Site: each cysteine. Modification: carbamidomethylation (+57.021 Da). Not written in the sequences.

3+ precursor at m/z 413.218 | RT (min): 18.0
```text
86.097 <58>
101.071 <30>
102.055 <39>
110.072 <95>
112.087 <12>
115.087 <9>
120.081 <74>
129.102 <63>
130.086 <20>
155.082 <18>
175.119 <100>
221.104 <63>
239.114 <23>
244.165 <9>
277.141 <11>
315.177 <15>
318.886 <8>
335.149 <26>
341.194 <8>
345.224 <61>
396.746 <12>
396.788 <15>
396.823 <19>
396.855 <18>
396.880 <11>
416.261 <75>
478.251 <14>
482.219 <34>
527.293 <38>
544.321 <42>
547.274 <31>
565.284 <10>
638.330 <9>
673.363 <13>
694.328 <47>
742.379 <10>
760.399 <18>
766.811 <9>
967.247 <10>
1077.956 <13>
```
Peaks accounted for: 86.10 [imm(L/I)], 101.07 [imm(Q)], 102.06 [imm(E)], 110.07 [imm(H)], 112.09 [imm(R-NH3)], 175.12 [y1], 277.14 [b2-NH3], 341.19 [int RSP], 345.22 [y3], 416.26 [y4], 478.25 [b4], 527.29 [y5-NH3], 544.32 [y5], 547.27 [b5-H2O], 565.28 [b5], 673.36 [y6], 694.33 [b6], 742.38 [y7-H2O], 760.40 [y7]
Matches:
1. HRSPSEQAGLR, probability 99%
Mods: none
Calculated mass: 1236.6323 Da
Explained intensity: 60%
Backbone bonds with an ion: 6 of 10

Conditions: Origin (species): Schistosoma mansoni. Experimental condition: material: esophageal fragment; time: adult, 45 days after mouse infection. The peptides result from digestion with trypsin.